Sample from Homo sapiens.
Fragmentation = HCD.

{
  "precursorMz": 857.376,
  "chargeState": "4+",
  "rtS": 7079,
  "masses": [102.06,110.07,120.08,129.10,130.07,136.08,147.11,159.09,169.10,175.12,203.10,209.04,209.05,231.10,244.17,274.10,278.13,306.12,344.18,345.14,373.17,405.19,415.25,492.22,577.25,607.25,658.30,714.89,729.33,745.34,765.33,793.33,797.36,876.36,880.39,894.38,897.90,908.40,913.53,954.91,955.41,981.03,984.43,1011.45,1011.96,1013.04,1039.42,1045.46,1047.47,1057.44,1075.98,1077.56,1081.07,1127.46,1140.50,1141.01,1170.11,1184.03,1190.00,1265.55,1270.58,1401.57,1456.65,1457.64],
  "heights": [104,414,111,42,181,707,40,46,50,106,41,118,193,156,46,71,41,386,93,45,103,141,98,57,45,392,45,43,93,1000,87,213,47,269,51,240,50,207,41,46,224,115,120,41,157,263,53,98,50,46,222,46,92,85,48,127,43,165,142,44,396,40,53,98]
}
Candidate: (carb)-QHVSDWTYSEGALDEAHWPQHYPAC(cam)GGQR picked at isotope +1
Estimated confidence: 0.85
Also possible: (carb)-QHVSDWTYSEGALDEAHWPQ(deam)HYPAC(cam)GGQR, 0.05
Elemental formula: C149H205N45O48S; Calculated monoisotopic mass: 3424.4704 Da; Bond coverage: 10 of 28; Protein match: Carbonic anhydrase 6 (CA6, P23280); Location: 18-46; Protein's organism: Homo sapiens; Neutral mass: 3425.475 Da (M+1 peak); Residues whose order the peaks leave open: Q1-A12, D14-A16, P19-Q20, P23-A24, C25-Q28
Fragment matches, assuming the first: 745.34 (y7+); 136.08 (imm. Y); 110.07 (imm. H); 1270.58 (y11+); 894.38 (b22+++); 955.41 (y16++ 13C); 908.40 (y8+); 1011.96 (y17++ 13C); 175.12 (y1+); 102.06 (imm. E); 373.17 (y7++); 1045.46 (y9+); 274.10 (int(SEG)); 1456.65 (y12+); 169.10 (int(PA)); 797.36 (y13++); 159.09 (imm. W); 954.91 (y16++); 577.25 (y5+); 345.14 (int(SEGA)); 1011.45 (y17++)